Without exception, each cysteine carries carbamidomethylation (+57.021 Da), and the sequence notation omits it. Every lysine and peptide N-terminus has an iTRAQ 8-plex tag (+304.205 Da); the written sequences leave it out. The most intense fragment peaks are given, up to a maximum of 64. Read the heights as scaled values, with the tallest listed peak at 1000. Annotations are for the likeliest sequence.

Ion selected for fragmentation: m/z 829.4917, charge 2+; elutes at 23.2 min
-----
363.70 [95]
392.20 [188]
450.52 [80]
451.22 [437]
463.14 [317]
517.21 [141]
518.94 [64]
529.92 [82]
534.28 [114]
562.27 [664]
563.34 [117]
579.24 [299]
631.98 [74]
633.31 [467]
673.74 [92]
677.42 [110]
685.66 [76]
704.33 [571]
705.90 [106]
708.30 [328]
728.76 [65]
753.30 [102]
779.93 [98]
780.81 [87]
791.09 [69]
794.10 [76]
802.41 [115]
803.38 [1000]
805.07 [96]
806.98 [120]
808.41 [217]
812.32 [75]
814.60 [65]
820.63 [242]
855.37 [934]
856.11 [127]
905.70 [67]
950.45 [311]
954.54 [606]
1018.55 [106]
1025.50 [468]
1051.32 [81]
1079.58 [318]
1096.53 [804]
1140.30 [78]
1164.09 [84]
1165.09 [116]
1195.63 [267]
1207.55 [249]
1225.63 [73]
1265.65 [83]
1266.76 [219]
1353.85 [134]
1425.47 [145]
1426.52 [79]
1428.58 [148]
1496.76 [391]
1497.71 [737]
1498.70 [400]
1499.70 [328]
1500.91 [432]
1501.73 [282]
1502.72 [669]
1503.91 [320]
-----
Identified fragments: 451.22 y1 +K; 579.24 y2 +Q; 708.30 y3 +E; 855.37 y4 +F; 954.54 y5 +V; 1025.50 y6 +A; 1096.53 y7 +A; 1195.63 y8 +V; 1266.76 y9 +A; 392.20 b1 +S; 463.14 b2 +A; 562.27 b3 +V; 633.31 b4 +A; 704.33 b5 +A; 803.38 b6 +V; 950.45 b7 +F; 1079.58 b8 +E; 1207.55 b9 +Q; 534.28 a3; 820.63 prec-18^2; 563.34 b3+i
Interpretation: SAVAAVFEQK
Posterior probability: 99%
Modifications: only the fixed ones
Mass error: +1.7 ppm
Cleavages seen: 9 of 9
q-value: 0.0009
From protein: Pyruvate kinase 1 (CDC19, P00549)
Species: Saccharomyces cerevisiae
Precursor neutral mass: 1656.969 Da
Peptide ends: one end was not made by the enzyme
Residues whose order the peaks leave open: none

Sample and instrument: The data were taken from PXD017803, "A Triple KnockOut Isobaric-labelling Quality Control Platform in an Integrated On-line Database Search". The sample was sourced from Saccharomyces cerevisiae. Yeast digests labelled with TMTpro following the SL-TMT protocol; analysed on Orbitrap Fusion/Fusion Lumos by real-time search SPS-MS3 or high-resolution MS2. Digested with trypsin. Peptides were fragmented with CID. Fragment m/z values are accurate only to about 0.5.